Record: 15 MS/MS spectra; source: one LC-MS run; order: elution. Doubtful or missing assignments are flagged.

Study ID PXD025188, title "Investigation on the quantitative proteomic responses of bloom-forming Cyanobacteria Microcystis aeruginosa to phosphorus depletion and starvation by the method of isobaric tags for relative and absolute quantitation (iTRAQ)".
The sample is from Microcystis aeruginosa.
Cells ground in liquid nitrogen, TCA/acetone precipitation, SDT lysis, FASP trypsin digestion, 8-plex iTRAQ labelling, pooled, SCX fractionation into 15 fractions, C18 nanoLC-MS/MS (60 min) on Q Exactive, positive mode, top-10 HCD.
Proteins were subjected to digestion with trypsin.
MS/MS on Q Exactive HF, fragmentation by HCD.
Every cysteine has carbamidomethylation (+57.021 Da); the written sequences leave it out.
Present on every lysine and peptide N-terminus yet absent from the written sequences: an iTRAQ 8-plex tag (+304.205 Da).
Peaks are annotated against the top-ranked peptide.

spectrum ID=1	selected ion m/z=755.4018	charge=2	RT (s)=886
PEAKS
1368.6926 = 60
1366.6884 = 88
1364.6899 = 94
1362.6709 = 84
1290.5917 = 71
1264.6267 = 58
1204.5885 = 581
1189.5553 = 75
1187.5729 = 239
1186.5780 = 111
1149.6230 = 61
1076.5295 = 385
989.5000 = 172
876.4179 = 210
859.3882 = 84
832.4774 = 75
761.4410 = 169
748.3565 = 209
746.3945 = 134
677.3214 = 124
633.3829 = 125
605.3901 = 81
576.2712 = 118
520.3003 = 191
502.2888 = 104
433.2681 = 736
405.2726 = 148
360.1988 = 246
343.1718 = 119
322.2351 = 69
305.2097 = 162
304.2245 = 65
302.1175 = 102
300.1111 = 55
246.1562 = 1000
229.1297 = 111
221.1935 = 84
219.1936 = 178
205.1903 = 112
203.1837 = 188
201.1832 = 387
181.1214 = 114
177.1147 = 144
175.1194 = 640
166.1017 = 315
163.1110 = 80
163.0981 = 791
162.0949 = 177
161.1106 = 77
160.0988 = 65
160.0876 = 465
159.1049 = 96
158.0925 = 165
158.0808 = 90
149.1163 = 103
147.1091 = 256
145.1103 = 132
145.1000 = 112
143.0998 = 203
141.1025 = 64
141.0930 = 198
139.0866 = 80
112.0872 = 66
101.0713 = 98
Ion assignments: y1 (175.1194) | y2 (246.1562) | y3 (360.1988) | y5 (576.2712) | y6 (677.3214) | y7 (748.3565) | y8 (876.4179) | y9 (989.5000) | y10 (1076.5295) | b1 (433.2681) | b2 (520.3003) | b3 (633.3829) | b4 (761.4410) | b5 (832.4774) | b8 (1149.6230) | y1-NH3 (158.0925) | y2-NH3 (229.1297) | y3-NH3 (343.1718) | y8-NH3 (859.3882) | b2-H2O (502.2888) | a1 (405.2726) | a3 (605.3901) | prec-NH3^2+ (746.3945) | imm Q (101.0713) | imm R-NH3 (112.0872) | whole tag (305.2097)
Top hit: QSLQATSENAR as its M+1 isotope
Match probability: 99%

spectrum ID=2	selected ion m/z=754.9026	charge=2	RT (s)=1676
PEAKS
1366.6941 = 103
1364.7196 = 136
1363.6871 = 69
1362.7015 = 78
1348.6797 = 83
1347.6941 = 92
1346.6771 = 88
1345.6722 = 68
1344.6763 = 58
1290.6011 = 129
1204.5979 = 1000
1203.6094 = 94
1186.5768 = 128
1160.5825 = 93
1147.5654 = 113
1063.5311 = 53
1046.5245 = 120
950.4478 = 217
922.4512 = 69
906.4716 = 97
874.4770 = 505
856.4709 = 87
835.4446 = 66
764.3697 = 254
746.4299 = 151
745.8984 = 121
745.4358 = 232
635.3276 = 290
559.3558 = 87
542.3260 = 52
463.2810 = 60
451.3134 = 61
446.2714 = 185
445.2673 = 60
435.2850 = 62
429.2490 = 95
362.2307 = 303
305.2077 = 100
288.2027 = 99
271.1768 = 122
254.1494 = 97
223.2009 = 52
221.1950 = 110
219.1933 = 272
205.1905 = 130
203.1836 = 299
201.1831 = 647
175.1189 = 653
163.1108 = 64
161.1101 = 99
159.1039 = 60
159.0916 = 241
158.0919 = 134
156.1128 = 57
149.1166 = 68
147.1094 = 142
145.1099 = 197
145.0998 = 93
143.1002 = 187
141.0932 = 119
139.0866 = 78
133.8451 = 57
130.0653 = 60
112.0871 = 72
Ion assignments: y1 (175.1189) | y2 (288.2027) | y4 (446.2714) | y5 (559.3558) | y6 (745.4358) | y7 (874.4770) | y9 (1046.5245) | y10 (1147.5654) | b1 (362.2307) | b2 (463.2810) | b4 (635.3276) | b5 (764.3697) | b6 (950.4478) | b7 (1063.5311) | y1-NH3 (158.0919) | y2-NH3 (271.1768) | y4-NH3 (429.2490) | y5-NH3 (542.3260) | y7-H2O (856.4709) | b2-H2O (445.2673) | a2 (435.2850) | a6 (922.4512) | prec-H2O^2+ (745.8984) | imm R-NH3 (112.0871) | imm W (159.0916)
Top hit: GTGN(+0.98)EWIGTLR
Match probability: 99%

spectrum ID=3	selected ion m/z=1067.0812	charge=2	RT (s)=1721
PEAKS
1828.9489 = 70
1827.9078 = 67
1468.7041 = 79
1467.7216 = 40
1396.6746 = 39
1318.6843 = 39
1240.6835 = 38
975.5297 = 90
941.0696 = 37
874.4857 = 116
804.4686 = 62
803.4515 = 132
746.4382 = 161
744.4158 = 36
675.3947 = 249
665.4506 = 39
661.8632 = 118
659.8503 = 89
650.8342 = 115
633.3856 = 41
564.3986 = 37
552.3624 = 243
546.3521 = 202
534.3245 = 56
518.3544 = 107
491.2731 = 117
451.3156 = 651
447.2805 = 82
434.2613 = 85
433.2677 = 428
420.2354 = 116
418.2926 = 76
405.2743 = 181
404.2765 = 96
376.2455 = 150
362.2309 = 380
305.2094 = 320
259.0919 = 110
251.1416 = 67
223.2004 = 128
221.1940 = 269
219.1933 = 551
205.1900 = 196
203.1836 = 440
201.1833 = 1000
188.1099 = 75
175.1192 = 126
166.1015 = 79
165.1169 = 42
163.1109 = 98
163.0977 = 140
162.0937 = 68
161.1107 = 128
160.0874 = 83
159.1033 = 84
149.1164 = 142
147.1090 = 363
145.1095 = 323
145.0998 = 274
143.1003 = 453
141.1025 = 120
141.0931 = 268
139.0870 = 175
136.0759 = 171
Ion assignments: y1 (451.3156) | y2 (552.3624) | y3 (665.4506) | b1 (362.2309) | b2 (433.2677) | b3 (546.3521) | b4 (675.3947) | b5 (746.4382) | b6 (803.4515) | b7 (874.4857) | b8 (975.5297) | b11 (1396.6746) | b12 (1467.7216) | y8-H2O (1240.6835) | a2 (405.2743) | a3 (518.3544) | imm Y (136.0759) | whole tag (305.2094)
Top hit: GALEAGATYEEAITK as its M+1 isotope
Match probability: 99%

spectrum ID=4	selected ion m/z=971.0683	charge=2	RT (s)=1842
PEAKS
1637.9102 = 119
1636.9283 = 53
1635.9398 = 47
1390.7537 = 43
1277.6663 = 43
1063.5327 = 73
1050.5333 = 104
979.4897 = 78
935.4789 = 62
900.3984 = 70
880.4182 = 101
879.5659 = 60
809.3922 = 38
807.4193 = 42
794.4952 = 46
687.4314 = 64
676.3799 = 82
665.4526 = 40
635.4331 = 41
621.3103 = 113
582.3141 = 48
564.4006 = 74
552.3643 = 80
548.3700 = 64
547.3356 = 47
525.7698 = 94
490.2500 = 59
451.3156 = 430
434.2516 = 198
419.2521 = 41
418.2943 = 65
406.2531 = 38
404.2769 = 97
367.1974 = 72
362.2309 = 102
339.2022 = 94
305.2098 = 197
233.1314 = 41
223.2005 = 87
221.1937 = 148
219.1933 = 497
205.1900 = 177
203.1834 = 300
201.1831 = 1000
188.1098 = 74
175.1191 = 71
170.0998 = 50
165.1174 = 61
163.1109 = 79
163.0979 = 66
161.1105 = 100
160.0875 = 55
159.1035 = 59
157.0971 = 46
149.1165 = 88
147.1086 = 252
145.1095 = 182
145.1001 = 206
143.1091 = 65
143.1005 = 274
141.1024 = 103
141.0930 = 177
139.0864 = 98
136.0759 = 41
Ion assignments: y1 (451.3156) | y2 (564.4006) | y3 (635.4331) | b1 (362.2309) | b2 (419.2521) | b4 (621.3103) | b6 (809.3922) | b7 (880.4182) | b8 (979.4897) | b9 (1050.5333) | whole tag (305.2098)
Top hit: GGSDTSAVALAAALK as its M+1 isotope
Match probability: 90%

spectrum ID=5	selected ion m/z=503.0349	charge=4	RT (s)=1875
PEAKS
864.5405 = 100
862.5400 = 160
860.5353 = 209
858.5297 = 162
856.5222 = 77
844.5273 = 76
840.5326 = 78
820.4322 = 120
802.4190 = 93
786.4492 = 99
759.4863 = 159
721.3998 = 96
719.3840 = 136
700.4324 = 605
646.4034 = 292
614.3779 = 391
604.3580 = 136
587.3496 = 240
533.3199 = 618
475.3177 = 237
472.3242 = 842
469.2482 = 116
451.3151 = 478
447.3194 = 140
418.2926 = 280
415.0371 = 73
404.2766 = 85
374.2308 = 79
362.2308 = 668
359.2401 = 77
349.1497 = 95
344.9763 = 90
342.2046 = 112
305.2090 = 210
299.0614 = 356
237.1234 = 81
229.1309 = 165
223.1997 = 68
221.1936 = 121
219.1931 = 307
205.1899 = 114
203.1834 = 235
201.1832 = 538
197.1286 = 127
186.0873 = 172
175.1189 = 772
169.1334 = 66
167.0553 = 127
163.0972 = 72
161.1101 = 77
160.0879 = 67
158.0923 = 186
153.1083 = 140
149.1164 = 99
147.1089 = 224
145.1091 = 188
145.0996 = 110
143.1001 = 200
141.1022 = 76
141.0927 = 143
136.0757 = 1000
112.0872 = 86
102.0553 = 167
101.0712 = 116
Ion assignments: y1 (451.3151) | y2 (614.3779) | b1 (362.2308) | b2 (475.3177) | b3 (604.3580) | b4 (719.3840) | b5 (820.4322) | b5-H2O (802.4190) | a2 (447.3194) | internal YGQ (349.1497) | imm Q (101.0712) | imm E (102.0553) | imm Y (136.0757) | whole tag (305.2090)
Top hit: GIEDTYGQLIYK as its M+1 isotope
Match probability: 99%

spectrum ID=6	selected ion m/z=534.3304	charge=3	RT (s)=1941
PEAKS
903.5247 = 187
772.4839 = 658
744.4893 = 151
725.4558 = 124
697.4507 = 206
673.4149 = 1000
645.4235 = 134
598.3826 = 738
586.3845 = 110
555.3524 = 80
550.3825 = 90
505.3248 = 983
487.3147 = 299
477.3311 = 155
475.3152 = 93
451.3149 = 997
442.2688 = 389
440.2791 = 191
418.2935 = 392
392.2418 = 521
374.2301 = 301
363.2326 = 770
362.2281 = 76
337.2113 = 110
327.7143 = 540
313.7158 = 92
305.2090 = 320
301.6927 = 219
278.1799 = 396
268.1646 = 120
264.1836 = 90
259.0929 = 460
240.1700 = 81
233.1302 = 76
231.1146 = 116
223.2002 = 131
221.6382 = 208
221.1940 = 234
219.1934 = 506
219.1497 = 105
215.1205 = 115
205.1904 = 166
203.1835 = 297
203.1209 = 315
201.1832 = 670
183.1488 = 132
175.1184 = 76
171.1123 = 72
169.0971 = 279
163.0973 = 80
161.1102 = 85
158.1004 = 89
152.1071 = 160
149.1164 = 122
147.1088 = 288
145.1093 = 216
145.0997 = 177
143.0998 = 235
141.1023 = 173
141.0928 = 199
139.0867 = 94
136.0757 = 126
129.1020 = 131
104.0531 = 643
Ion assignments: y1 (451.3149) | y2 (598.3826) | y3 (697.4507) | b1 (392.2418) | b2 (505.3248) | b4 (673.4149) | b5 (772.4839) | b6 (903.5247) | b2-H2O (487.3147) | a2 (477.3311) | a4 (645.4235) | a5 (744.4893) | internal PAV (268.1646) | imm M (104.0531) | whole tag (305.2090)
Top hit: SIPAVMVFK as its M+1 isotope
Match probability: 99%

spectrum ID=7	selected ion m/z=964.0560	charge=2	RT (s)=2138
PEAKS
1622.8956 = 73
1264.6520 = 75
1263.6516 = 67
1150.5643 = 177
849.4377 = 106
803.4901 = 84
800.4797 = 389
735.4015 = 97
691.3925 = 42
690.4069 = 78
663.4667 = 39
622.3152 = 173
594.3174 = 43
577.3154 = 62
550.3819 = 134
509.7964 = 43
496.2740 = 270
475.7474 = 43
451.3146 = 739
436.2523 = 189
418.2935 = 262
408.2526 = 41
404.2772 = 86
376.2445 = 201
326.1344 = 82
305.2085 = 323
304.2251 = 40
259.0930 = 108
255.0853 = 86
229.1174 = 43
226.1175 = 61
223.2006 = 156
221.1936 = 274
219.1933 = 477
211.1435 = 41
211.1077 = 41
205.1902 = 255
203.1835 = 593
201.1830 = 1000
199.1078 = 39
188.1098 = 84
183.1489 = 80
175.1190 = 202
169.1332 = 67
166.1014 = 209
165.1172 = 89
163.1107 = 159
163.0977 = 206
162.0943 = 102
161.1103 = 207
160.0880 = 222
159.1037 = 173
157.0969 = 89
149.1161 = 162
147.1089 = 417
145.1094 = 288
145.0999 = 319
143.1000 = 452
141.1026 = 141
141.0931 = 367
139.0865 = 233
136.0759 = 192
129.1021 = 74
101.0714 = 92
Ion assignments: y1 (451.3146) | y2 (550.3819) | y3 (663.4667) | b1 (436.2523) | b3 (622.3152) | b4 (735.4015) | b5 (849.4377) | b8 (1150.5643) | b9 (1263.6516) | a1 (408.2526) | a3 (594.3174) | whole tag (305.2085) | b9 13C (1264.6520)
Top hit: MGELNTAELLVK as its M+1 isotope
Match probability: 99%

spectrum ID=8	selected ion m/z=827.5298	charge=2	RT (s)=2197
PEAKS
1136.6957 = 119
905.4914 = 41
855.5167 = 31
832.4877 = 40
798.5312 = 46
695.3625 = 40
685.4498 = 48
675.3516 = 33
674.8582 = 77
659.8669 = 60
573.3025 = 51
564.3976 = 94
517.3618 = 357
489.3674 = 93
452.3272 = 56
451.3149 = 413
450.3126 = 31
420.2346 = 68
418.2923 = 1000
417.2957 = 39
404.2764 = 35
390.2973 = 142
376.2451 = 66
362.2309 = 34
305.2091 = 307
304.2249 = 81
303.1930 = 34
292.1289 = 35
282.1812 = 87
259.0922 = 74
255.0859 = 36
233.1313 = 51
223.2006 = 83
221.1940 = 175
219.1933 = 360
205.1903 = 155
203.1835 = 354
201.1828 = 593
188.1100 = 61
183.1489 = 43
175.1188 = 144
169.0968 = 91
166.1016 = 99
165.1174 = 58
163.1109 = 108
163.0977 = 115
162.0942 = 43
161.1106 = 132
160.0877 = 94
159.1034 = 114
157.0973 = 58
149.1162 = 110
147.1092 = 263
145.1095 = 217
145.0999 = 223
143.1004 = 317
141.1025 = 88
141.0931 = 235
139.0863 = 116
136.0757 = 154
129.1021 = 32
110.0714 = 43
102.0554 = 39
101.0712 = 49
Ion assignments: y1 (451.3149) | y2 (564.3976) | y4 (855.5167) | y7 (1136.6957) | b1 (418.2923) | b2 (517.3618) | b4 (685.4498) | b5 (798.5312) | a1 (390.2973) | a2 (489.3674) | internal PAL (282.1812) | internal PALYQ (573.3025) | imm Q (101.0712) | imm Y (136.0757) | whole tag (305.2091)
Top hit: LVPALYQLK as its M+1 isotope
Match probability: 99%

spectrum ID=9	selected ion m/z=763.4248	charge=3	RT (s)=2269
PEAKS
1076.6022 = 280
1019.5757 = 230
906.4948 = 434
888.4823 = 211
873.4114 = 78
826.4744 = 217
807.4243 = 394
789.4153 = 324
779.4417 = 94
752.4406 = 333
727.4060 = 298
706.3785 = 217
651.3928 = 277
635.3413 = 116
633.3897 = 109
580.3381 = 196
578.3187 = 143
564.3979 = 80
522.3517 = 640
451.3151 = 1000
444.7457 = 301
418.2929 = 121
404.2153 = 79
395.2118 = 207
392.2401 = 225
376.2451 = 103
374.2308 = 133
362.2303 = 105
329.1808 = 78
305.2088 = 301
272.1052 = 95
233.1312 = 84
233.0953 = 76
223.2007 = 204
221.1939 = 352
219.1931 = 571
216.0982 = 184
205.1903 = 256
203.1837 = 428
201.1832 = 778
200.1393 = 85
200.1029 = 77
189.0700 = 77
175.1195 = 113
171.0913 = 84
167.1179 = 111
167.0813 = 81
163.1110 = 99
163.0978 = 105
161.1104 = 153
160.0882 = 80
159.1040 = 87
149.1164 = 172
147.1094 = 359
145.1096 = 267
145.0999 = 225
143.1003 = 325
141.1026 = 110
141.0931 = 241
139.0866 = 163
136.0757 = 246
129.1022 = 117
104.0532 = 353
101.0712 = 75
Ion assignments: y1 (451.3151) | y2 (522.3517) | y3 (651.3928) | y4 (752.4406) | b1 (392.2401) | b2 (578.3187) | b3 (635.3413) | b4 (706.3785) | b5 (807.4243) | b6 (906.4948) | b7 (1019.5757) | b8 (1076.6022) | b5-H2O (789.4153) | b6-H2O (888.4823) | internal TNL (329.1808) | imm M (104.0532) | whole tag (305.2088)
Top hit: SWGATVIGMTNLTEAK as its M+1 isotope
Match probability: 98%

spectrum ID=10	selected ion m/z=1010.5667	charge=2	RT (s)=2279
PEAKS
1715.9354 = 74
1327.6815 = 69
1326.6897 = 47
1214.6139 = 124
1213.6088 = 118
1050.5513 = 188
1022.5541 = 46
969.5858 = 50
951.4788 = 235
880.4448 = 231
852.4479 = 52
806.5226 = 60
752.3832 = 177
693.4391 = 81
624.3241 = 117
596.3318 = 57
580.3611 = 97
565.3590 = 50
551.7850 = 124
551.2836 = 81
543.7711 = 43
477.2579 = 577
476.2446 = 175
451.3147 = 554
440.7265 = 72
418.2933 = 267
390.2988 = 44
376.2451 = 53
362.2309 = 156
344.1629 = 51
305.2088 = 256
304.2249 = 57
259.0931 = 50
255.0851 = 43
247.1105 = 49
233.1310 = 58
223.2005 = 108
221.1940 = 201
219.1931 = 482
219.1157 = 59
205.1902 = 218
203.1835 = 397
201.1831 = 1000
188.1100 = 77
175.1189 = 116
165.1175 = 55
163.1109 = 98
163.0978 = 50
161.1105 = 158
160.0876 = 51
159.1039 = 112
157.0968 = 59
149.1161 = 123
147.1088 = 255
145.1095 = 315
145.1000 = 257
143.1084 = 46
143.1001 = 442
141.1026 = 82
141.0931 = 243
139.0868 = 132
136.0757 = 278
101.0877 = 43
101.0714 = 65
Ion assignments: y1 (451.3147) | y2 (580.3611) | y3 (693.4391) | y4 (806.5226) | y5 (969.5858) | b1 (362.2309) | b2 (477.2579) | b3 (624.3241) | b4 (752.3832) | b5 (880.4448) | b6 (951.4788) | b7 (1050.5513) | b8 (1213.6088) | b9 (1326.6897) | a3 (596.3318) | a5 (852.4479) | a7 (1022.5541) | imm Q (101.0714) | imm Y (136.0757) | whole tag (305.2088) | b8 13C (1214.6139) | b9 13C (1327.6815)
Top hit: GDFQQAVYLLEK as its M+1 isotope
Match probability: 99%

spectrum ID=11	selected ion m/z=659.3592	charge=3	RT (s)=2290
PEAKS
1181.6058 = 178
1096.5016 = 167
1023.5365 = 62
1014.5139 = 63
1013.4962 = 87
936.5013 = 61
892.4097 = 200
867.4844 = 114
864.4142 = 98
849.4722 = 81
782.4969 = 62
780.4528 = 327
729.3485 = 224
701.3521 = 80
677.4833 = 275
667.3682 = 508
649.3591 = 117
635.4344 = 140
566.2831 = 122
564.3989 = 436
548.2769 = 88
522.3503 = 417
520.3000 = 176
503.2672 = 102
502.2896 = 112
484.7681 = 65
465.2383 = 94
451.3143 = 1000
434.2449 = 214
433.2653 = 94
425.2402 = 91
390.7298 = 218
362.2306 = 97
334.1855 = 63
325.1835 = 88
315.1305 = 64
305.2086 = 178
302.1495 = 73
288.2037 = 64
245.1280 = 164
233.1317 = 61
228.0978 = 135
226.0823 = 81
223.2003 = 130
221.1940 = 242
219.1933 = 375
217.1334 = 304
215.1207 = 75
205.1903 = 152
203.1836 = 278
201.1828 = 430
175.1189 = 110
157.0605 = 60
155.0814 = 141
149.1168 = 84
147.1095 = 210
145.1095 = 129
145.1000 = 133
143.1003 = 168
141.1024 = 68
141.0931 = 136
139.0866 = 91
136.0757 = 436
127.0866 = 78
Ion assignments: y1 (451.3143) | y2 (522.3503) | y3 (635.4344) | y4 (782.4969) | b1 (465.2383) | b2 (566.2831) | b3 (729.3485) | b4 (892.4097) | b6 (1096.5016) | b2-H2O (548.2769) | a3 (701.3521) | a4 (864.4142) | internal FGP (302.1495) | imm Y (136.0757) | whole tag (305.2086)
Top hit: CTYYFGPFLAK as its M+1 isotope
Match probability: 99%

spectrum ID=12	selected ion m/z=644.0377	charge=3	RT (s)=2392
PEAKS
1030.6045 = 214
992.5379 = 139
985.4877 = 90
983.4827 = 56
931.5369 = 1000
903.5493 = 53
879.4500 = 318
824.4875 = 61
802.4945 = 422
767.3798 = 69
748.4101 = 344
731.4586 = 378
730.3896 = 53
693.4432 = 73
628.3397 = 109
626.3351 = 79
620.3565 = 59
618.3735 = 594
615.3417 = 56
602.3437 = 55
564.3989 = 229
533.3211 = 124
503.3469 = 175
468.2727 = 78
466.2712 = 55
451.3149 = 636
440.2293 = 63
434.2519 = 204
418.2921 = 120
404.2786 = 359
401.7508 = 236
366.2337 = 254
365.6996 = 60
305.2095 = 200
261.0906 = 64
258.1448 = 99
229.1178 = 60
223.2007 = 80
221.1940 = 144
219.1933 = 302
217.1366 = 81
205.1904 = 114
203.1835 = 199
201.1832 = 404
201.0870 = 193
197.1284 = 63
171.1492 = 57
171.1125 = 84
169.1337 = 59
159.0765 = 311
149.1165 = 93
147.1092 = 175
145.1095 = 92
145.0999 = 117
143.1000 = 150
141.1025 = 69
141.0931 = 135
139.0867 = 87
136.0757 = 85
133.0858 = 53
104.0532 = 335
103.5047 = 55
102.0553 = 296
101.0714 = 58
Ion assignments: y1 (451.3149) | y2 (564.3989) | y3 (693.4432) | y4 (824.4875) | b1 (434.2519) | b2 (533.3211) | b3 (620.3565) | b4 (748.4101) | b5 (879.4500) | b6 (992.5379) | b3-H2O (602.3437) | b4-H2O (730.3896) | imm Q (101.0714) | imm E (102.0553) | imm M (104.0532) | whole tag (305.2095)
Top hit: EVSQMLLMEIK as its M+1 isotope
Match probability: 99%

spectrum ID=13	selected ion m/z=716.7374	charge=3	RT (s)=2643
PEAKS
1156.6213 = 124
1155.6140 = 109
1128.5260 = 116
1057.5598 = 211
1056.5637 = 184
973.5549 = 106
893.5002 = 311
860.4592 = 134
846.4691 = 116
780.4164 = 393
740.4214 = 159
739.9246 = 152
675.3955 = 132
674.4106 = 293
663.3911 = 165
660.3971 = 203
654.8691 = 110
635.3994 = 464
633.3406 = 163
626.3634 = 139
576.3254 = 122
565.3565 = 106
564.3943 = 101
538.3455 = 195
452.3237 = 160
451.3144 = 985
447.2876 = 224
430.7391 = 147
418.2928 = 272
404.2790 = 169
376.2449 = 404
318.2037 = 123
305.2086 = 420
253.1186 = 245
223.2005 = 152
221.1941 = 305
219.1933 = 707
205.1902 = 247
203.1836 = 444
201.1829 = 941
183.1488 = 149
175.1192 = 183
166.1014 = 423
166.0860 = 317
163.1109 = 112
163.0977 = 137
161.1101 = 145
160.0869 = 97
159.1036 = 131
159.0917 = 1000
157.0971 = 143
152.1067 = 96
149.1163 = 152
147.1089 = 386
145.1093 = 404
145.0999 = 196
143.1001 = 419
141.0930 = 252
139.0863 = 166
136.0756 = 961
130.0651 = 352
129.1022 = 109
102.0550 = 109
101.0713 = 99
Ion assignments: y1 (451.3144) | y2 (538.3455) | y3 (635.3994) | y3^2+ (318.2037) | b1 (376.2449) | b2 (447.2876) | b3 (576.3254) | b4 (633.3406) | b5 (780.4164) | b6 (893.5002) | b7 (1056.5637) | b8 (1155.6140) | y6-H2O (973.5549) | y9-NH3^2+ (675.3955) | imm E (102.0550) | imm Y (136.0756) | imm W (159.0917) | whole tag (305.2086) | b7 13C (1057.5598) | b8 13C (1156.6213)
Top hit: AAEGFIYVWGLPSK as its M+2 isotope
Match probability: 90%

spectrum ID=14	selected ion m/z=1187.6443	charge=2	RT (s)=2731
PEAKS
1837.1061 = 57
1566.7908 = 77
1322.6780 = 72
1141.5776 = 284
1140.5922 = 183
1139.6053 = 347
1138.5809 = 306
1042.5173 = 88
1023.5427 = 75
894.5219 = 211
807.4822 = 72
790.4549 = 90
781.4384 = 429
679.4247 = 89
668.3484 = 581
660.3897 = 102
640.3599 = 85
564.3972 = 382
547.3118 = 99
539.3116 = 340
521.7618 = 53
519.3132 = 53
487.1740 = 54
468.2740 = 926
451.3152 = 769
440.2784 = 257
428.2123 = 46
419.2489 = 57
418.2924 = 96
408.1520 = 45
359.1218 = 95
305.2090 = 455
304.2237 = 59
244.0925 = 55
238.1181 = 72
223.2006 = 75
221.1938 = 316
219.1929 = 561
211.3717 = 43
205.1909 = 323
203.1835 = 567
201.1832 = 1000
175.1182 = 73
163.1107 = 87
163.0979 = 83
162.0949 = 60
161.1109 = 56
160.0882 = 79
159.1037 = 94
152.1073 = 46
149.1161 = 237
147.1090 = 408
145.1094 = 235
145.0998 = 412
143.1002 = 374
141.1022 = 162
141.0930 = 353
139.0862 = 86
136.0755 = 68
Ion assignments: y1 (451.3152) | y2 (564.3972) | y3 (679.4247) | y4 (807.4822) | b1 (468.2740) | b2 (539.3116) | b3 (668.3484) | b4 (781.4384) | b5 (894.5219) | b6 (1023.5427) | b7 (1138.5809) | y4-NH3 (790.4549) | a1 (440.2784) | a3 (640.3599) | internal DLAQ (428.2123) | internal QN(+0.98)QD (487.1740) | imm Y (136.0755) | whole tag (305.2090)
Top hit: YAELIEDLAQN(+0.98)QDIK as its M+2 isotope
Match probability: 65%
Competing matches: YAELIEDLAQ(+0.98)NQDIK as its M+2 isotope (confidence 15%); YAELIEDLAQNQDIK as its M+3 isotope (confidence 5%)

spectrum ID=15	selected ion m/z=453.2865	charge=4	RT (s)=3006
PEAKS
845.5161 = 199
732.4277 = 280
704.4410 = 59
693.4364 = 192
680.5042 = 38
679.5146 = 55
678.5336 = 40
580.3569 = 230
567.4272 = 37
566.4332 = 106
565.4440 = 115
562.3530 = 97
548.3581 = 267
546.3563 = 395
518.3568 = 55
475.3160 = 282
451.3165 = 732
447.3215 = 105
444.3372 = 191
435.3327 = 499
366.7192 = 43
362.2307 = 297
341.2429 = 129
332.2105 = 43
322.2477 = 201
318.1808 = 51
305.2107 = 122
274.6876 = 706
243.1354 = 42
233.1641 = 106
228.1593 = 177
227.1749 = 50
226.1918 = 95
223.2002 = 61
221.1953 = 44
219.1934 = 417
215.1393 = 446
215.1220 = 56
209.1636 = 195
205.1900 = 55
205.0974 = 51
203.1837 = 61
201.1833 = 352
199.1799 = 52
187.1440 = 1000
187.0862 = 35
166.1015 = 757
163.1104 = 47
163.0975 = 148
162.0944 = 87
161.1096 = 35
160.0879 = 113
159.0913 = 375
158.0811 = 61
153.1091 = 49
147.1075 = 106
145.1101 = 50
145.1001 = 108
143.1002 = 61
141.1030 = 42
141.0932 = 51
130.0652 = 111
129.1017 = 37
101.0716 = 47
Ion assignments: y1 (451.3165) | y2^2+ (274.6876) | b1 (362.2307) | b2 (475.3160) | b3 (546.3563) | b4 (732.4277) | b5 (845.5161) | a2 (447.3215) | a3 (518.3568) | a4 (704.4410) | internal IFG (318.1808) | imm W (159.0913) | whole tag (305.2107)
Top hit: GLAWLIFGVPK as its M+1 isotope
Match probability: 99%